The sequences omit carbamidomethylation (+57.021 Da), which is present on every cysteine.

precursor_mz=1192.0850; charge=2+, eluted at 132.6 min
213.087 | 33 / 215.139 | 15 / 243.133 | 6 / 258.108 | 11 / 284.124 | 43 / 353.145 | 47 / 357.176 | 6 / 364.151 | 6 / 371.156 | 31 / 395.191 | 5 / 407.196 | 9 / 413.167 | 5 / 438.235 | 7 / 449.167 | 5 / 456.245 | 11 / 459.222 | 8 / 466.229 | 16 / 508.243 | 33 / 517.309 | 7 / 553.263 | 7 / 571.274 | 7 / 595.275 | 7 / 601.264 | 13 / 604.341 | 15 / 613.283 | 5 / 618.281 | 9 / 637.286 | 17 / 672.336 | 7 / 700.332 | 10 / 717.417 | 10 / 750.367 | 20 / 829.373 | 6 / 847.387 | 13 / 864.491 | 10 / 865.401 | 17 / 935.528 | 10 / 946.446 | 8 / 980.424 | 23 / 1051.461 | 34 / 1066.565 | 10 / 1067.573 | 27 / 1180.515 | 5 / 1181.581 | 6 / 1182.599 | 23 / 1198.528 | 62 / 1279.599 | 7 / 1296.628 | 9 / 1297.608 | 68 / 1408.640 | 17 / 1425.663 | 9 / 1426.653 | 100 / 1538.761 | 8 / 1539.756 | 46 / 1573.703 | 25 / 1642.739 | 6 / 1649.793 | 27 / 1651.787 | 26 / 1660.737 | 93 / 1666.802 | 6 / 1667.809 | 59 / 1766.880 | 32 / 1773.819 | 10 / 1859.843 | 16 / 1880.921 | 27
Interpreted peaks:
- 357.18: b4
- 517.31: y5
- 601.26: b6-NH3
- 604.34: y6
- 618.28: b6
- 700.33: b7-NH3
- 717.42: y7
- 864.49: y8
- 935.53: y9
- 1066.57: y10
- 1181.58: y11
- 1279.60: y12-NH3
- 1296.63: y12
- 1408.64: y13-NH3
- 1425.66: y13
- 1538.76: y14
- 1649.79: y15-NH3
- 1666.80: y15
Top hit: VGEAFNVQLEDDMAFLSGVVSR
Reliability: 0.90
PTMs: none
Theoretical neutral mass: 2382.1526 Da
Precursor error: +1.2 ppm
Matched intensity: 15%
Bonds covered: 13 of 21
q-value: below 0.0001
From protein: Probable manganese-dependent inorganic pyrophosphatase (ppaC, P65752)
Protein's organism: Staphylococcus aureus
Stretches of unproven order: V1-A4, F5-N6, G18-R22

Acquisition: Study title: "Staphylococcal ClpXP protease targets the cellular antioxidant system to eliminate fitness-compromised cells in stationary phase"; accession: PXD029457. The specimen is from Staphylococcus aureus. Enzyme: trypsin. Which instrument? Orbitrap Fusion Lumos.